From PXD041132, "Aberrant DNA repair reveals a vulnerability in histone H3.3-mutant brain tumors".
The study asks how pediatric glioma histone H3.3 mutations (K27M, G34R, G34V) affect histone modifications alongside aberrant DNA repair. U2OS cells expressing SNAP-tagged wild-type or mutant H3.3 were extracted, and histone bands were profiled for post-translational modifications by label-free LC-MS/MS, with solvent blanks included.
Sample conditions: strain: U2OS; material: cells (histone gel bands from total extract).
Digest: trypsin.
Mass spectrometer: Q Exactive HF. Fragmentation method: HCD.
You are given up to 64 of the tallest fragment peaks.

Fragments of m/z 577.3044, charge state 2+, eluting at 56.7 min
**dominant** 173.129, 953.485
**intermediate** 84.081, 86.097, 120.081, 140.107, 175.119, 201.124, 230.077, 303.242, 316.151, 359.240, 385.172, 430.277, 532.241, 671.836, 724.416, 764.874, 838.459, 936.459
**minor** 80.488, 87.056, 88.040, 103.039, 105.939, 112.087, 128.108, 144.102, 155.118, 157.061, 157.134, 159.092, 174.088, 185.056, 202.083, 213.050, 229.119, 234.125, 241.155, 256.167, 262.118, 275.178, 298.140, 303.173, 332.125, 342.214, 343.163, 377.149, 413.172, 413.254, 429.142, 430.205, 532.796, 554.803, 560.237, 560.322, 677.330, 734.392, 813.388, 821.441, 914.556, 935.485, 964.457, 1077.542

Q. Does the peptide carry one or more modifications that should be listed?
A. Yes. Mods: propionylation on K8.

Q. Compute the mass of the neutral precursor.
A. The value is 1152.594 Da, the product of (m/z − 1.00728) and 2.

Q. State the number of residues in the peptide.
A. It has 9 residues.

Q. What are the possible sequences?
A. SLDNFFAK[Propionyl]R (prob. 0.90)

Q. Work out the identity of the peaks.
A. 175.12 (y1+), 359.24 (y2+), 430.28 (y3+), 724.42 (y5+), 838.46 (y6+), 953.49 (y7+), 201.12 (b2+), 316.15 (b3+), 342.21 (y2-NH3+), 413.25 (y3-NH3+), 560.32 (y4-NH3+), 936.46 (y7-NH3+), 298.14 (b3-H2O+), 413.17 (b4-NH3+), 560.24 (b5-NH3+), 173.13 (a2+), 202.08 (internal-DN-CO), 229.12 (internal-LD), 230.08 (internal-DN), 234.13 (internal-NF-CO), 256.17 (internal-AK[Propionyl]), 262.12 (internal-NF), 343.16 (internal-LDN), 377.15 (internal-DNF), 86.10 (immonium L/I), 87.06 (immonium N), 88.04 (immonium D), 112.09 (immonium R-NH3), 120.08 (immonium F)

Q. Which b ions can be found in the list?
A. b2 and b3.

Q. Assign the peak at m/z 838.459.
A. Ion: y6+. m/z: 838.459. Corresponds to the last 6 residues (NFFAKR), charge 1+.